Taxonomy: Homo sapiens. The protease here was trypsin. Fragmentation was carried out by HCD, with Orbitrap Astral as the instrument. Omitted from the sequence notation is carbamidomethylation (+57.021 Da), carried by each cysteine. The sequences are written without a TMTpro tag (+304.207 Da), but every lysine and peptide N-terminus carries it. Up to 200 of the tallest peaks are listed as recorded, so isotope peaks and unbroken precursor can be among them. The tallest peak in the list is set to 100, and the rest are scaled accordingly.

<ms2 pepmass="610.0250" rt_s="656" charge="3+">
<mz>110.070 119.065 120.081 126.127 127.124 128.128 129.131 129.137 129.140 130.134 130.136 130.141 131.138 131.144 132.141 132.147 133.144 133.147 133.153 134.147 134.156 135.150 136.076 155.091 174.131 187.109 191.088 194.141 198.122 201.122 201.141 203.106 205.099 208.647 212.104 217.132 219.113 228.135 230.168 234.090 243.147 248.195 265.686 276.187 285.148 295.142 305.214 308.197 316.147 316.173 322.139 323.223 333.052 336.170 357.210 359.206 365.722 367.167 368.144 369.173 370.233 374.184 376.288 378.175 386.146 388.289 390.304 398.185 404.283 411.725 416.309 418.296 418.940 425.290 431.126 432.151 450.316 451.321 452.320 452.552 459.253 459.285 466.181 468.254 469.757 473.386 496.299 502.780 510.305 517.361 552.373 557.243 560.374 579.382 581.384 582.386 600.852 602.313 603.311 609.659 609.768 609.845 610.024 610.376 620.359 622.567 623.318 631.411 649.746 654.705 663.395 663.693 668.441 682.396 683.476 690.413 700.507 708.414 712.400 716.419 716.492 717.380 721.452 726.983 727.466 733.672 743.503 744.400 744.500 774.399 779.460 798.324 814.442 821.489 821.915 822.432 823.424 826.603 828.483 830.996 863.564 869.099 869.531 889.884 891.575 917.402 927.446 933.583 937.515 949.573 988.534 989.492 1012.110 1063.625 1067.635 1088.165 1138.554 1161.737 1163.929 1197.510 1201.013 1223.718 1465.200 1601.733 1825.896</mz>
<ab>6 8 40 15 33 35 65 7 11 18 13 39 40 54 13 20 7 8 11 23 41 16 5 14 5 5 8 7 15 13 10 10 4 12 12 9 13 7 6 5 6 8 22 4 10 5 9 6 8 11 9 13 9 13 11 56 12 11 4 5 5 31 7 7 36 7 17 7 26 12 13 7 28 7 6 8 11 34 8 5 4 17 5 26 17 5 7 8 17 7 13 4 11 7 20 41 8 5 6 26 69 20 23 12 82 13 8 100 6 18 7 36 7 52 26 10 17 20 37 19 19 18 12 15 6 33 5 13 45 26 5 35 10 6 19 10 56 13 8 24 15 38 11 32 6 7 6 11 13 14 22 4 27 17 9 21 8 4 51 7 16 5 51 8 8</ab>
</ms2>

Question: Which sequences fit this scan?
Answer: IVNLFPQCTK [0.99]

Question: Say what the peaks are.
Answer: 451.321 y1, 552.373 y2, 712.400 y3, 937.515 y5, 418.296 b1, 517.361 b2, 631.411 b3, 744.500 b4, 891.575 b5, 822.432 y4-H2O, 823.424 y4-NH3, 411.725 y4-H2O²⁺, 727.466 b4-NH3, 390.304 a1, 863.564 a5, 610.024 precursor³⁺, 120.081 immonium F, 305.214 intact tag, 126.127 reporter, 127.124 reporter, 128.128 reporter, 129.131 reporter, 129.137 reporter, 129.140 reporter, 130.134 reporter, 130.136 reporter, 130.141 reporter, 131.138 reporter, 131.144 reporter, 132.141 reporter, 132.147 reporter, 133.144 reporter, 133.147 reporter, 133.153 reporter, 134.147 reporter, 134.156 reporter, 135.150 reporter, 452.320 y1 M+1

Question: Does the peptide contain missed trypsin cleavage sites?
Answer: None were missed.

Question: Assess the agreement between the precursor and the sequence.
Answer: The expected m/z is 610.0264, making the error -2.3 ppm.

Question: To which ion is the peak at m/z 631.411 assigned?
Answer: The peak at m/z 631.411 belongs to b3, i.e. the first 3 residues (IVN), charge 1+.